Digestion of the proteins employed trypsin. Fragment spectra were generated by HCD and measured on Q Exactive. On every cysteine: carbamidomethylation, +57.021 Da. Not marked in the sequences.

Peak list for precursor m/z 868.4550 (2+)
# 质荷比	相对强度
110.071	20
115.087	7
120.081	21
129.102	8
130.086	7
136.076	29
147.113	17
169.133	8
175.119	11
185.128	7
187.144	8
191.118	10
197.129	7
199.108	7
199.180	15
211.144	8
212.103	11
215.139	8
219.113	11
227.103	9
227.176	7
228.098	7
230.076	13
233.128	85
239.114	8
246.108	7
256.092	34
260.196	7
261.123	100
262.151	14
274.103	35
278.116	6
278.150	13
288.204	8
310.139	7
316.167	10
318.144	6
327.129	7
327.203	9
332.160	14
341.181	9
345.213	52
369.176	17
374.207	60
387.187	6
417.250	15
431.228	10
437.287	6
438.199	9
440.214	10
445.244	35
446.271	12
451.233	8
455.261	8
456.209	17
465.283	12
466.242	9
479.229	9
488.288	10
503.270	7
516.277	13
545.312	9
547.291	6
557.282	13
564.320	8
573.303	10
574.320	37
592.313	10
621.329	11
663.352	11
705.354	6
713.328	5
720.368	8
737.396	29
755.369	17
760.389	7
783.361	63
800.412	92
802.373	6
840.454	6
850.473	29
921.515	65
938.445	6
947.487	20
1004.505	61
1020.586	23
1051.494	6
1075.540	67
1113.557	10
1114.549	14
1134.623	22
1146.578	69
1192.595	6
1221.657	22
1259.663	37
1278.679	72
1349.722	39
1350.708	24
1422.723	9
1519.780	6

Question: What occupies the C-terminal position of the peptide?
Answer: It is arginine (R).

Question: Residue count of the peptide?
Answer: It contains 17 residues.

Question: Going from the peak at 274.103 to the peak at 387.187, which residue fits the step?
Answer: Gap 113.084: leucine or isoleucine (L/I), residue mass 113.084.

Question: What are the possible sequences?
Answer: DGTLAGSNVALYQAISR (99%)

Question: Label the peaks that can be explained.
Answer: 136.076: immonium Y; 175.119: y1; 246.108: a3; 256.092: b3-H2O; 262.151: y2; 274.103: b3; 369.176: b4-H2O; 387.187: b4; 440.214: b5-H2O; 446.271: y4; 720.368: y6-NH3; 737.396: y6; 850.473: y7; 921.515: y8; 1020.586: y9; 1134.623: y10; 1221.657: y11; 1278.679: y12; 1349.722: y13

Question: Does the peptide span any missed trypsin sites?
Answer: No.

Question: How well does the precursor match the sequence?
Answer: Error +3.1 ppm vs. calculated m/z 868.4523.